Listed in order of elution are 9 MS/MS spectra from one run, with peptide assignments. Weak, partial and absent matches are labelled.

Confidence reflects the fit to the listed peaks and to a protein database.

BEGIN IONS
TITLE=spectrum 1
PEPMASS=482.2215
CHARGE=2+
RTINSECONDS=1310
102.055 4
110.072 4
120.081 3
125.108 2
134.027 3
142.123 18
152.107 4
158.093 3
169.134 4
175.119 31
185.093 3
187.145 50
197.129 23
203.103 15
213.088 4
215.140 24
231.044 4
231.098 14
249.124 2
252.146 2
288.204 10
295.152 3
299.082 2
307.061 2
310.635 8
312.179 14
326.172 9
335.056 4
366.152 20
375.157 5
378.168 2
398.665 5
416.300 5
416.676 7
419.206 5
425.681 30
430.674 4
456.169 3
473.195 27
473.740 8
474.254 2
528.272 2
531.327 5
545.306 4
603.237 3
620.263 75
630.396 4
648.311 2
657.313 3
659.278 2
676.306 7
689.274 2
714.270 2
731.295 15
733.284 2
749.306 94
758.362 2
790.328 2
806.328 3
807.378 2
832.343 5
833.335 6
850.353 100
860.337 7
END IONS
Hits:
#1 ITEFC[+58.0055]HR	90%
Identified fragments:
m/z 175.119: y1
m/z 312.179: y2
m/z 473.195: y3
m/z 620.263: y4
m/z 310.635: y4(2+)
m/z 749.306: y5
m/z 375.157: y5(2+)
m/z 850.353: y6
m/z 425.681: y6(2+)
m/z 215.140: b2
m/z 158.093: y1-NH3
m/z 295.152: y2-NH3
m/z 456.169: y3-NH3
m/z 603.237: y4-NH3
m/z 731.295: y5-H2O
m/z 366.152: y5-H2O(2+)
m/z 832.343: y6-H2O
m/z 833.335: y6-NH3
m/z 416.676: y6-H2O(2+)
m/z 197.129: b2-H2O
m/z 326.172: b3-H2O
m/z 187.145: a2
m/z 203.103: int(TE-CO)
m/z 213.088: int(TE-H2O)
m/z 231.098: int(TE)
m/z 299.082: int(C[+58.0055]H)
m/z 378.168: int(TEF)
m/z 102.055: imm E
m/z 110.072: imm H
m/z 120.081: imm F

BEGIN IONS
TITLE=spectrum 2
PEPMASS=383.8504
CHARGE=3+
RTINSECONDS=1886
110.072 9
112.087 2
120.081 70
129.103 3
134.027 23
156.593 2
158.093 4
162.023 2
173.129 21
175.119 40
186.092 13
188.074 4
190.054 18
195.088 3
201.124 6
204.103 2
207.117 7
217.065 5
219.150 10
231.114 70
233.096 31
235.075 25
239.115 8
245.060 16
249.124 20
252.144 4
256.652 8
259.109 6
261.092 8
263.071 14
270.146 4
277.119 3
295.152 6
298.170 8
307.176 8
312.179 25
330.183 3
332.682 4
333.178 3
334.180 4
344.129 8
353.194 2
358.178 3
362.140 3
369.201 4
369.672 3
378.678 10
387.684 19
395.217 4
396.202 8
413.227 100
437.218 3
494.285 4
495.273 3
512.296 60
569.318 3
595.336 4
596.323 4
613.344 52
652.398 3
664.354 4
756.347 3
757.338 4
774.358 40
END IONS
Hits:
#1 EFVC[+58.0055]TVTHR	90%
Identified fragments:
m/z 175.119: y1
m/z 312.179: y2
m/z 156.593: y2(2+)
m/z 413.227: y3
m/z 207.117: y3(2+)
m/z 512.296: y4
m/z 256.652: y4(2+)
m/z 613.344: y5
m/z 307.176: y5(2+)
m/z 774.358: y6
m/z 387.684: y6(2+)
m/z 437.218: y7(2+)
m/z 277.119: b2
m/z 158.093: y1-NH3
m/z 295.152: y2-NH3
m/z 395.217: y3-H2O
m/z 396.202: y3-NH3
m/z 494.285: y4-H2O
m/z 495.273: y4-NH3
m/z 595.336: y5-H2O
m/z 596.323: y5-NH3
m/z 298.170: y5-H2O(2+)
m/z 756.347: y6-H2O
m/z 757.338: y6-NH3
m/z 378.678: y6-H2O(2+)
m/z 259.109: b2-H2O
m/z 358.178: b3-H2O
m/z 249.124: a2
m/z 173.129: int(TV-CO)
m/z 201.124: int(TV)
m/z 233.096: int(VC[+58.0055]-CO)
m/z 235.075: int(C[+58.0055]T-CO)
m/z 239.115: int(TH)
m/z 245.060: int(C[+58.0055]T-H2O)
m/z 261.092: int(VC[+58.0055])
m/z 263.071: int(C[+58.0055]T)
m/z 344.129: int(VC[+58.0055]T-H2O)
m/z 362.140: int(VC[+58.0055]T)
m/z 110.072: imm H
m/z 112.087: imm R-NH3
m/z 120.081: imm F

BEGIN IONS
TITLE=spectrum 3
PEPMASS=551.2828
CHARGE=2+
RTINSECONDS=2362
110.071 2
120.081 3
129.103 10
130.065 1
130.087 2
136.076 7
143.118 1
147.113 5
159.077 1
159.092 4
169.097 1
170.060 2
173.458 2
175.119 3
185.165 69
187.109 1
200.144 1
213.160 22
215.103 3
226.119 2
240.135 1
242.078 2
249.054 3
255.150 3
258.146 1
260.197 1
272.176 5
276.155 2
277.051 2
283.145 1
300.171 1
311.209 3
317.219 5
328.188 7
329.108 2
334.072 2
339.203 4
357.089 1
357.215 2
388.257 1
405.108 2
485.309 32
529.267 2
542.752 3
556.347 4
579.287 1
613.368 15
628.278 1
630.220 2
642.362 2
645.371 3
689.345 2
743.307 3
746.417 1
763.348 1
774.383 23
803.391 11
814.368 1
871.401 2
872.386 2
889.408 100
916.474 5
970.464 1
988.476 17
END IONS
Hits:
#1 IVDC[+58.0055]GAPAGLK	90%
Identified fragments:
m/z 147.113: y1
m/z 260.197: y2
m/z 317.219: y3
m/z 388.257: y4
m/z 485.309: y5
m/z 556.347: y6
m/z 613.368: y7
m/z 774.383: y8
m/z 889.408: y9
m/z 988.476: y10
m/z 213.160: b2
m/z 328.188: b3
m/z 129.103: y1-H2O
m/z 130.087: y1-NH3
m/z 871.401: y9-H2O
m/z 872.386: y9-NH3
m/z 970.464: y10-H2O
m/z 185.165: a2
m/z 169.097: int(AP)
m/z 187.109: int(VD-CO)
m/z 215.103: int(VD)
m/z 226.119: int(GAP)
m/z 240.135: int(APA)
m/z 249.054: int(DC[+58.0055]-CO)
m/z 277.051: int(DC[+58.0055])
m/z 334.072: int(DC[+58.0055]G)
m/z 339.203: int(PAGL)
m/z 405.108: int(DC[+58.0055]GA)

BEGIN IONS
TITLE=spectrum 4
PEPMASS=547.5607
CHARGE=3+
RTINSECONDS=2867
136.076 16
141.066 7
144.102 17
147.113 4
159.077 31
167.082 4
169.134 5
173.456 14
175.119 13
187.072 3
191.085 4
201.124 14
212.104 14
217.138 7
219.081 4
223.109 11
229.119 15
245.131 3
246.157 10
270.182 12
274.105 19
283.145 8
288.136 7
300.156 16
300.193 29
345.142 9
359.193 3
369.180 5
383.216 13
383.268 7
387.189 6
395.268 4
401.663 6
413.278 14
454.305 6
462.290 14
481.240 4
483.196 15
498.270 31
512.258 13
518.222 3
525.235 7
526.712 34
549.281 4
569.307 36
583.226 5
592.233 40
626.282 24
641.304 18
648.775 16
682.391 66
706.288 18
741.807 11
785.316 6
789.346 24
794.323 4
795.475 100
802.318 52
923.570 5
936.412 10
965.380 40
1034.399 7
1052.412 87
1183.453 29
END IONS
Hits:
#1 ASADLMSYC[+58.0055]EEHAR	90%
Identified fragments:
m/z 175.119: y1
m/z 246.157: y2
m/z 383.216: y3
m/z 512.258: y4
m/z 641.304: y5
m/z 802.318: y6
m/z 401.663: y6(2+)
m/z 965.380: y7
m/z 483.196: y7(2+)
m/z 1052.412: y8
m/z 526.712: y8(2+)
m/z 1183.453: y9
m/z 592.233: y9(2+)
m/z 648.775: y10(2+)
m/z 706.288: y11(2+)
m/z 741.807: y12(2+)
m/z 785.316: y13(2+)
m/z 159.077: b2
m/z 345.142: b4
m/z 1034.399: y8-H2O
m/z 583.226: y9-H2O(2+)
m/z 141.066: b2-H2O
m/z 212.104: b3-H2O
m/z 187.072: int(AD)
m/z 191.085: int(MS-CO)
m/z 201.124: int(DL-CO)
m/z 217.138: int(LM-CO)
m/z 219.081: int(MS)
m/z 229.119: int(DL)
m/z 245.131: int(LM)
m/z 274.105: int(SAD)
m/z 300.156: int(ADL)
m/z 387.189: int(SADL)
m/z 136.076: imm Y

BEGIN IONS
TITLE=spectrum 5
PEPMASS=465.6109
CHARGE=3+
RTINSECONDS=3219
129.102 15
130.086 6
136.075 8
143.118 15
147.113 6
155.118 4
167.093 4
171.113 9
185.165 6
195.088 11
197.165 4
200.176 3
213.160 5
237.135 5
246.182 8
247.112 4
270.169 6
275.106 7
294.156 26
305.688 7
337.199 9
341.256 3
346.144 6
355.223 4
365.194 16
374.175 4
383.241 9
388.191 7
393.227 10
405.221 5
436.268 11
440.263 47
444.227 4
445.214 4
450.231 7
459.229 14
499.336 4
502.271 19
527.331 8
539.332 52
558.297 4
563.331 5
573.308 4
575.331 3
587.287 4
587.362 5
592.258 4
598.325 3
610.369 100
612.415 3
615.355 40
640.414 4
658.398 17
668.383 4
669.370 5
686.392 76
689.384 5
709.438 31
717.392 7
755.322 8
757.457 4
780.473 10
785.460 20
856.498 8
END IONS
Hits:
#1 KVLC[+58.0055]LAVAVGHVK	90%
Identified fragments:
m/z 147.113: y1
m/z 246.182: y2
m/z 383.241: y3
m/z 440.263: y4
m/z 539.332: y5
m/z 270.169: y5(2+)
m/z 610.369: y6
m/z 305.688: y6(2+)
m/z 709.438: y7
m/z 355.223: y7(2+)
m/z 780.473: y8
m/z 341.256: b3
m/z 502.271: b4
m/z 615.355: b5
m/z 686.392: b6
m/z 785.460: b7
m/z 856.498: b8
m/z 575.331: b11(2+)
m/z 129.102: y1-H2O
m/z 130.086: y1-NH3
m/z 598.325: b5-NH3
m/z 668.383: b6-H2O
m/z 669.370: b6-NH3
m/z 200.176: a2
m/z 587.362: a5
m/z 658.398: a6
m/z 757.457: a7
m/z 143.118: int(AV-CO)
m/z 167.093: int(GH-CO)
m/z 171.113: int(AV)
m/z 185.165: int(VL-CO)
m/z 195.088: int(GH)
m/z 213.160: int(VL)
m/z 237.135: int(HV)
m/z 247.112: int(LC[+58.0055]-CO)
m/z 275.106: int(LC[+58.0055])
m/z 294.156: int(VGH)
m/z 346.144: int(C[+58.0055]LA)
m/z 365.194: int(AVGH)
m/z 374.175: int(VLC[+58.0055])
m/z 388.191: int(LC[+58.0055]L)
m/z 393.227: int(VGHV)
m/z 445.214: int(C[+58.0055]LAV)
m/z 459.229: int(LC[+58.0055]LA)

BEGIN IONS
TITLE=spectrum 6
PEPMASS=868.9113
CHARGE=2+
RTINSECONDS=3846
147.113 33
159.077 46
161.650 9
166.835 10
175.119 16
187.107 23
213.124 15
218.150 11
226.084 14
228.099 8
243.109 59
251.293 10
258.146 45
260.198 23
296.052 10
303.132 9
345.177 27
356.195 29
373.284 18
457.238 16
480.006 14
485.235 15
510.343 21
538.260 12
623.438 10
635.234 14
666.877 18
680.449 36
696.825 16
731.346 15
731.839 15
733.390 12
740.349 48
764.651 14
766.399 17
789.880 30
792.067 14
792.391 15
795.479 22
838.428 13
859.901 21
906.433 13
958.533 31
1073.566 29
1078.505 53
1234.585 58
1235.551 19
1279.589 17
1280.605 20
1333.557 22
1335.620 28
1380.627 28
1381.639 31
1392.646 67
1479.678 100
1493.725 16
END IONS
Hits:
#1 SAVSGTC[+58.0055]DYDGLHIIK	90%
Identified fragments:
m/z 147.113: y1
m/z 260.198: y2
m/z 373.284: y3
m/z 510.343: y4
m/z 623.438: y5
m/z 680.449: y6
m/z 795.479: y7
m/z 958.533: y8
m/z 1073.566: y9
m/z 1234.585: y10
m/z 1335.620: y11
m/z 1392.646: y12
m/z 696.825: y12(2+)
m/z 1479.678: y13
m/z 740.349: y13(2+)
m/z 789.880: y14(2+)
m/z 159.077: b2
m/z 258.146: b3
m/z 345.177: b4
m/z 731.346: y13-H2O(2+)
m/z 731.839: y13-NH3(2+)
m/z 485.235: b6-H2O
m/z 859.901: precursor-H2O(2+)
m/z 187.107: int(VS)

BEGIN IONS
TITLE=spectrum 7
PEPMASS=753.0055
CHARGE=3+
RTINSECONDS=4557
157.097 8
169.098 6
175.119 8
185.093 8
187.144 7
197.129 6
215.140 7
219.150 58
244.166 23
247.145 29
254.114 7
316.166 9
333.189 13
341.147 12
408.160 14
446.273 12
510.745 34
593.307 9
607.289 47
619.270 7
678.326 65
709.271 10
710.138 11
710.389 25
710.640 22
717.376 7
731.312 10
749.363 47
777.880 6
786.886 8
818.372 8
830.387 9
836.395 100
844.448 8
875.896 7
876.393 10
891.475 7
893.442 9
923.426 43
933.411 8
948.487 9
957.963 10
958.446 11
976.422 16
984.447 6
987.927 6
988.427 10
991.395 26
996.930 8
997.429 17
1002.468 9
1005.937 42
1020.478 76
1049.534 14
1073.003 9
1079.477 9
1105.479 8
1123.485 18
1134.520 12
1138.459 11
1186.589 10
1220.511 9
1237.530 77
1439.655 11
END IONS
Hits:
#1 VFC[+58.0055]VSSHGTFNPSSAAC[+58.0055]LASR	90%
Identified fragments:
m/z 175.119: y1
m/z 333.189: y3
m/z 446.273: y4
m/z 607.289: y5
m/z 678.326: y6
m/z 749.363: y7
m/z 836.395: y8
m/z 923.426: y9
m/z 1020.478: y10
m/z 510.745: y10(2+)
m/z 1134.520: y11
m/z 1439.655: y14
m/z 875.896: y17(2+)
m/z 1005.937: y19(2+)
m/z 1079.477: y20(2+)
m/z 247.145: b2
m/z 408.160: b3
m/z 976.422: b9
m/z 1123.485: b10
m/z 1237.530: b11
m/z 619.270: b11(2+)
m/z 316.166: y3-NH3
m/z 1002.468: y10-H2O
m/z 996.930: y19-H2O(2+)
m/z 997.429: y19-NH3(2+)
m/z 1105.479: b10-H2O
m/z 1220.511: b11-NH3
m/z 219.150: a2
m/z 157.097: int(PS-CO)
m/z 185.093: int(PS)
m/z 876.393: y17(2+) isotope

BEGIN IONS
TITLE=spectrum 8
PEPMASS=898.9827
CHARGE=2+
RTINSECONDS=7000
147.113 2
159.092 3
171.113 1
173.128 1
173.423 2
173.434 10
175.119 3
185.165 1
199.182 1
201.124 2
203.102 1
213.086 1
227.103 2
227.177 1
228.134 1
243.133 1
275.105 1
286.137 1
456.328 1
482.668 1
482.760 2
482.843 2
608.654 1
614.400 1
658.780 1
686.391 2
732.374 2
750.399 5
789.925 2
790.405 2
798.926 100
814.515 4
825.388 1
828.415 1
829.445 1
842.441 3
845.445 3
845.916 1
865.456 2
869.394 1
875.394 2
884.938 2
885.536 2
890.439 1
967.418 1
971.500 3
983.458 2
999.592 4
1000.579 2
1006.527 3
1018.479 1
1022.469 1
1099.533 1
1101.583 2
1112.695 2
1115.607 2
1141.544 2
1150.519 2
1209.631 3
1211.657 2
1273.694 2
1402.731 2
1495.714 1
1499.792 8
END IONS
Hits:
#1 LSPPEC[+58.0055]LNASLLGGVLR	90%
Identified fragments:
m/z 175.119: y1
m/z 614.400: y6
m/z 814.515: y8
m/z 999.592: y10
m/z 1273.694: y12
m/z 1402.731: y13
m/z 1499.792: y14
m/z 750.399: y14(2+)
m/z 798.926: y15(2+)
m/z 842.441: y16(2+)
m/z 201.124: b2
m/z 983.458: b9
m/z 789.925: y15-H2O(2+)
m/z 790.405: y15-NH3(2+)
m/z 173.128: a2
m/z 171.113: int(LG)
m/z 199.182: int(LL-CO)
m/z 227.103: int(PE)
m/z 227.177: int(LL)
m/z 228.134: int(LN)
m/z 275.105: int(C[+58.0055]L)
m/z 1000.579: y10 isotope

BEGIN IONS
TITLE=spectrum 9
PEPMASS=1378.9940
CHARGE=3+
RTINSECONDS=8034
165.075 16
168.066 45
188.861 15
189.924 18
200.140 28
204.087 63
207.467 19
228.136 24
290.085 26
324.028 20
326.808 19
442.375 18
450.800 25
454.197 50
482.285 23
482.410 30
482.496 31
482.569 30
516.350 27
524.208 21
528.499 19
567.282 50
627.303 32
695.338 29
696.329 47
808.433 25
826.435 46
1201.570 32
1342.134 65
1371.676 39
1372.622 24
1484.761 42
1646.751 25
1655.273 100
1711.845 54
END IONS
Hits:
#1 QVQDLELPSVEVDPC[+58.0055]GDAQAAAEGAVLGLYEYDDLKQK	60%
Identified fragments:
m/z 516.350: y4
m/z 1201.570: y9
m/z 1371.676: y11
m/z 1484.761: y12
m/z 1342.134: y25(2+)
m/z 1655.273: y31(2+)
m/z 228.136: b2
m/z 826.435: b7
m/z 1646.751: y31-NH3(2+)
m/z 454.197: b4-NH3
m/z 567.282: b5-NH3
m/z 695.338: b6-H2O
m/z 200.140: a2
m/z 627.303: int(PSVEVD)

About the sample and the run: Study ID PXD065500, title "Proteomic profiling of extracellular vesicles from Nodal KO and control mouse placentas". The sample was taken from Mus musculus. Sample conditions: material: placental extracellular vesicles; time: embryonic day 10.5; extract: size exclusion chromatography EVs, gel band. Digested with trypsin. Acquisition was done on Orbitrap Fusion.